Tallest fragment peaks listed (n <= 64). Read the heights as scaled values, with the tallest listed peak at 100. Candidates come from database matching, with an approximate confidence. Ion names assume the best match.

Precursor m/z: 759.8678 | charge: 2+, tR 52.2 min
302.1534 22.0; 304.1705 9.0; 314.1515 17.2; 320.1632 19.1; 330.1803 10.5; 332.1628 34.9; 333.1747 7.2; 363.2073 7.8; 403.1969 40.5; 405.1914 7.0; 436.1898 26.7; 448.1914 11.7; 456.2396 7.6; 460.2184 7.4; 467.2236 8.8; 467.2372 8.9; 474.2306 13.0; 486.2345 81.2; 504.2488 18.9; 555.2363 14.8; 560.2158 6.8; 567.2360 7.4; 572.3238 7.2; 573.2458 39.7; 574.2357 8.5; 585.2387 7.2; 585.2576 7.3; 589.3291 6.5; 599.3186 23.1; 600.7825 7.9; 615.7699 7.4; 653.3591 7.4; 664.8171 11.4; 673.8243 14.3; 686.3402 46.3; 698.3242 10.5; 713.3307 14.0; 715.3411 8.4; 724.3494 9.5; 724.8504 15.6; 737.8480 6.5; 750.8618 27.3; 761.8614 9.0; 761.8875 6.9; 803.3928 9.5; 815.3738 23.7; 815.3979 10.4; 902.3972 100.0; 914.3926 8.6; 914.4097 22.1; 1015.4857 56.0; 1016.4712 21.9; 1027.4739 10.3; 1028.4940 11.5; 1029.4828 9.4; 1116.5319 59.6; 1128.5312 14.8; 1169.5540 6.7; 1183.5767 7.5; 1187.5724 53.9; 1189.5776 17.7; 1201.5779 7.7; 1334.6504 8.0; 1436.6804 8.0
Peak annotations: a3 (304.1705), b3-H2O (314.1515), TFA internal (320.1632), b3 (332.1628), b4 (403.1969), y3 (436.1898), SELH internal (467.2236), b5-H2O (486.2345), b5 (504.2488), y4-H2O (555.2363), y4 (573.2458), b6-H2O (599.3186), y5 (686.3402), parent-H2O++ (750.8618), y6 (815.3738), b8-H2O (815.3979), y7 (902.3972), y8 (1015.4857), y9 (1116.5319), y10-H2O (1169.5540), y10 (1187.5724), y11 (1334.6504)
Sequence: (+26.02)-GTFATLSELHC(+71.04)DK [90%]
Bonds covered: 9 of 12 | Species: Homo sapiens | Order not shown by the fragments: G1-T2, C11-K13

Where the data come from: Biological source: Homo sapiens. For digestion, trypsin was used. Instrument for these spectra: timsTOF Pro.